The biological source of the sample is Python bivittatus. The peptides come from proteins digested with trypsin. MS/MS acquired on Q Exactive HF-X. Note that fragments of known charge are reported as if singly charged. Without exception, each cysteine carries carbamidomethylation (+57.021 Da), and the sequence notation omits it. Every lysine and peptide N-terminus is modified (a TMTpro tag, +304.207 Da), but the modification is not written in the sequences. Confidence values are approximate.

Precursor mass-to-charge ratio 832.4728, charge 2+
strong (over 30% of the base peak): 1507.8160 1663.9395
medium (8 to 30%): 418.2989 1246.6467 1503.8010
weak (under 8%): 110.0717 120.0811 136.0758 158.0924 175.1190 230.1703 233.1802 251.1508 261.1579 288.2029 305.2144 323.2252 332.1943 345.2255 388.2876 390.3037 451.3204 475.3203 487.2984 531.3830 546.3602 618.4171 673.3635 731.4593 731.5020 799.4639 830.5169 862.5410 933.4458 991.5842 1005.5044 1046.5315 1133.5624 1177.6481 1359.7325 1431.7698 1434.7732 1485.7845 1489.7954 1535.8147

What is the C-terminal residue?
Arginine, symbol R.

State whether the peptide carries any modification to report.
Negative.

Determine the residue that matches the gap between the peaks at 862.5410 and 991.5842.
Observed 129.0432, residue mass 129.0426, matched to glutamate (E).

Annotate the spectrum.
1663.9395 precursor
418.2989 b(1)
1246.6467 y(11)
1133.5624 y(10)
175.1190 y(1)
673.3635 y(6)
531.3830 b(2)
305.2144 whole tag
933.4458 y(8)
618.4171 b(3)
390.3037 a(1)
1177.6481 b(8)
991.5842 b(6)
487.2984 y(4)
1046.5315 y(9)
862.5410 b(5)
731.5020 b(4)
158.0924 y(1)-NH3

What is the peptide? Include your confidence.
1. LLSIMEGELQAR (confidence 99%)

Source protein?
Filamin-A-interacting protein 1 isoform X1 (FILIP1, A0A9F5IZ46), residues 81 to 92.

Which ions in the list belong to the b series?
b1, b2, b3, b4, b5, b6 and b8.

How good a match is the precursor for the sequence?
m/z calculated: 832.4722. Resulting error: +0.7 ppm.